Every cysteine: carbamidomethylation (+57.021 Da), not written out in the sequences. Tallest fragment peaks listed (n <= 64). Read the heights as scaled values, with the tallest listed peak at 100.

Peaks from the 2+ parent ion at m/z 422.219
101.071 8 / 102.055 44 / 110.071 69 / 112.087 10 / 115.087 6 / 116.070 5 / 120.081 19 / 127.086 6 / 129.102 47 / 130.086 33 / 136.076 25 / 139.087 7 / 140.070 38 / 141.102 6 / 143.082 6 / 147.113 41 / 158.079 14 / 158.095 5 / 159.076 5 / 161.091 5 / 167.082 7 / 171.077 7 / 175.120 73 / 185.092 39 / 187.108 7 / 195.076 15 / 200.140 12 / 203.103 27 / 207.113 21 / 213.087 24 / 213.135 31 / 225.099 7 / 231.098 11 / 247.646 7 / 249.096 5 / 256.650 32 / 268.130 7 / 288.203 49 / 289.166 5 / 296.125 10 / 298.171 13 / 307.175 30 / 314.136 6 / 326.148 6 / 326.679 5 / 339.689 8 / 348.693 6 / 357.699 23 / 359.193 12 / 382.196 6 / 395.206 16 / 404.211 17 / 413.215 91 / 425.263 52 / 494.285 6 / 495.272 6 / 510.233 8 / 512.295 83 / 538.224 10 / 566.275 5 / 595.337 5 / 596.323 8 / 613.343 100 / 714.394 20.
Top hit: ETTSHLR
Estimated confidence: 99%
Other candidates: none
Modified residues: none; Theoretical neutral mass: 842.4246 Da; Matched intensity: 61%; Backbone bonds with an ion: 6 of 6; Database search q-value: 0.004; Peptide ends: one end was not made by the enzyme; Stretches of unproven order: none
Marked peaks: 102.06 -> a1 | 110.07 -> immonium H | 112.09 -> immonium R-NH3 | 158.10 -> y1-NH3 | 175.12 -> y1 | 203.10 -> a2 | 213.09 -> b2-H2O | 225.10 -> SH internal | 231.10 -> b2 | 247.65 -> y4-H2O++ | 256.65 -> y4++ | 288.20 -> y2 | 298.17 -> y5-H2O++ | 307.18 -> y5++ | 314.14 -> b3-H2O | 326.15 -> TSH internal | 348.69 -> y6-H2O++ | 357.70 -> y6++ | 413.22 -> precursor-H2O++ | 425.26 -> y3 | 494.29 -> y4-H2O | 495.27 -> y4-NH3 | 512.30 -> y4 | 538.22 -> b5-H2O | 595.34 -> y5-H2O | 613.34 -> y5 | 714.39 -> y6

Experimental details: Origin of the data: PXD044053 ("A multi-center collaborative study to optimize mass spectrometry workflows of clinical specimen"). The origin of the sample is Homo sapiens. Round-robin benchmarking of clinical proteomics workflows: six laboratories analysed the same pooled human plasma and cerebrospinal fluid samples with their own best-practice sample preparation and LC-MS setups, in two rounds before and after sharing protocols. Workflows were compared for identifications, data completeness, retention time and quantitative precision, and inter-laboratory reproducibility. The protein sample was treated with trypsin for digestion. Fragmentation type: HCD.